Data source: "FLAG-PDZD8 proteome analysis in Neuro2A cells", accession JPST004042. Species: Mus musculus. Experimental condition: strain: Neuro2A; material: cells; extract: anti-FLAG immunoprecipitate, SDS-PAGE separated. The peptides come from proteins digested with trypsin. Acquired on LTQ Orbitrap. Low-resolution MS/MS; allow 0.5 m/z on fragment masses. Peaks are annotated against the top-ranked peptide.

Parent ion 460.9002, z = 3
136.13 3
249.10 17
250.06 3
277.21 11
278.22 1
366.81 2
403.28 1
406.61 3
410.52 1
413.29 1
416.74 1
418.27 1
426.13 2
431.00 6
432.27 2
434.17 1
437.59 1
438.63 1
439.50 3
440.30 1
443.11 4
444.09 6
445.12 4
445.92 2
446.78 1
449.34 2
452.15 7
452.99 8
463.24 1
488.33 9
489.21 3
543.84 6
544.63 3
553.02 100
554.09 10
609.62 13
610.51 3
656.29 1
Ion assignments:
  431.00 y7(2+)
  488.33 y8(2+) +D
  553.02 y9(2+) +E
  609.62 y10(2+) +L
  277.21 b2 +YL
  249.10 a2
Suggested sequence: YLEDESQGKRR (90%)
Elemental formula: C57H93N19O21 | Theoretical neutral mass: 1379.6793 Da | Precursor mass error: -0.4 ppm | Share of listed intensity explained: 63% | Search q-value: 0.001 | Organism: Mus musculus | Measured neutral mass: 1379.679 Da